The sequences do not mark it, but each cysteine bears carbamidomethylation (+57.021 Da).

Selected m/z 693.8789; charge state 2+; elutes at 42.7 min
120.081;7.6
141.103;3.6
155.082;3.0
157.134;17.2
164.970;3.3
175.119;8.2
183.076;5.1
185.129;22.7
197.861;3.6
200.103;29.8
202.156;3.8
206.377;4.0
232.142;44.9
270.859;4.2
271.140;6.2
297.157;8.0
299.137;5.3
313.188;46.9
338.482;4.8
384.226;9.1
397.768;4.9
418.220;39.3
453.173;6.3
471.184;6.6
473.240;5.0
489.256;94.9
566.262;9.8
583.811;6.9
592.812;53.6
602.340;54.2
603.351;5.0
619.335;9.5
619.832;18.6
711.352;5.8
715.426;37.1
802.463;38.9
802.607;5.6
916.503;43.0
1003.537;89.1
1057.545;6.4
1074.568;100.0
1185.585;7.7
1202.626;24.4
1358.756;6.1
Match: LAQASNSLIAWGR (0.99)
Modifications: none | Molecular formula: C61H99N19O18 | Theoretical neutral mass: 1385.7415 Da | Mass error: +1.2 ppm | From protein: DDRGK domain-containing protein 1 (DDRGK1, Q96HY6) | Protein positions: 294-306 | Residues the ladder does not order: L1-A2
Fragment ions: a2+ at 157.13; y1+ at 175.12; b2+ at 185.13; int AQ at 200.10; y2+ at 232.14; int AQA at 271.14; b3+ at 313.19; b4+ at 384.23; y3+ at 418.22; y4+ at 489.26; y11-H2O++ at 592.81; y5+ at 602.34; y6+ at 715.43; y7+ at 802.46; y8+ at 916.50; y9+ at 1003.54; y10-NH3+ at 1057.55; y10+ at 1074.57; y11-NH3+ at 1185.59; y11+ at 1202.63

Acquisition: This sample is of Homo sapiens origin. Fragmentation | HCD.